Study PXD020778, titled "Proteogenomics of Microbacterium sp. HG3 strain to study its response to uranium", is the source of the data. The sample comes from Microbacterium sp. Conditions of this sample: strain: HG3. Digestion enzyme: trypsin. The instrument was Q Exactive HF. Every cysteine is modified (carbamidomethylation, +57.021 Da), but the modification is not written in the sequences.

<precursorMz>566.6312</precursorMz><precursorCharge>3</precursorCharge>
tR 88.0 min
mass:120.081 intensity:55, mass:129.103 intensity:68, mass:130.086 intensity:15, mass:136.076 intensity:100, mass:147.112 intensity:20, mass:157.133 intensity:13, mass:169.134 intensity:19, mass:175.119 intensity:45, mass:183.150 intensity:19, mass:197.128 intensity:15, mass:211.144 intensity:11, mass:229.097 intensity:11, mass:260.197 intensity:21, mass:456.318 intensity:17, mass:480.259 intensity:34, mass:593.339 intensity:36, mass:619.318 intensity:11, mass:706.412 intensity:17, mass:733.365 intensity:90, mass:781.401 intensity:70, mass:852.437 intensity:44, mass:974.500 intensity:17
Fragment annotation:
* 175.119 = y1
* 480.259 = y4
* 593.339 = y5
* 781.401 = y7
* 852.437 = y8
* 619.318 = b5
* 733.365 = b6
* 974.500 = b9
* 120.081 = b2-NH3^2
Putative IDs: {"RVFDTNLAGMLFSAR": 0.99}
Mods: none; Theoretical neutral mass: 1696.8719 Da; Error: -0.1 ppm; Matched intensity: 54%; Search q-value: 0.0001; Residues whose order the peaks leave open: R1-T5, F12-A14